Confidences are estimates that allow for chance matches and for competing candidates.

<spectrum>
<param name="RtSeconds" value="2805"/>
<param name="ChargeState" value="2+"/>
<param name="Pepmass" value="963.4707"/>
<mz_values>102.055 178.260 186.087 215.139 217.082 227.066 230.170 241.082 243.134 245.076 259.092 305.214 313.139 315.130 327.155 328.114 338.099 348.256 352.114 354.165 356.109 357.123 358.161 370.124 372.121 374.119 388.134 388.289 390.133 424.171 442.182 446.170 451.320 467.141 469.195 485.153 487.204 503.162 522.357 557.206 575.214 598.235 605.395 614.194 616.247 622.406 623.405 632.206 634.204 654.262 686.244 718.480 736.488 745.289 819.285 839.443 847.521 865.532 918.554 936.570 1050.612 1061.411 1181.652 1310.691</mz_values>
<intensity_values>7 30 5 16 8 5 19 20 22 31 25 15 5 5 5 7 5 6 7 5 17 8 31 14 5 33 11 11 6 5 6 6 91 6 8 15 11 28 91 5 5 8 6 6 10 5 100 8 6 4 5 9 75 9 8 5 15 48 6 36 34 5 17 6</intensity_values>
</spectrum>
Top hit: LEDEEEMNAELTAK[TMTpro]
How sure: 99%
Modifications: a TMTpro tag on K14
Chemical formula: C74[13C]7H133N17[15N]2O32S
Calculated monoisotopic mass: 1924.9260 Da
Share of listed intensity explained: 82%
Bond coverage: 12 of 13
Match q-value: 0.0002
Neutral mass: 1924.927 Da
Peak labels:
ion	m/z
imm. E	102.055
internal-NA	186.087
a2	215.139
internal-ED-CO	217.082
internal-ED-H2O	227.066
internal-EE-H2O	241.082
b2	243.134
internal-ED	245.076
internal-EE	259.092
intact tag	305.214
internal-NAE	315.130
internal-EDE-H2O	356.109
b3	358.161
internal-EEE-H2O	370.124
internal-EEM-H2O	372.121
internal-EDE	374.119
internal-EEE	388.134
internal-EEM	390.133
internal-EMNA	446.170
y1	451.320
b4-H2O	469.195
b4	487.204
internal-EDEE	503.162
y2	522.357
b5-H2O	598.235
y3-H2O	605.395
b5	616.247
y3	623.405
y4-H2O	718.480
y4	736.488
b6	745.289
y5-H2O	847.521
y5	865.532
y6-H2O	918.554
y6	936.570
y7	1050.612
b9	1061.411
y8	1181.652
y9	1310.691

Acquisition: Derived from Mus musculus. The proteins underwent trypsin digestion. These are HCD spectra acquired on Orbitrap Fusion Lumos.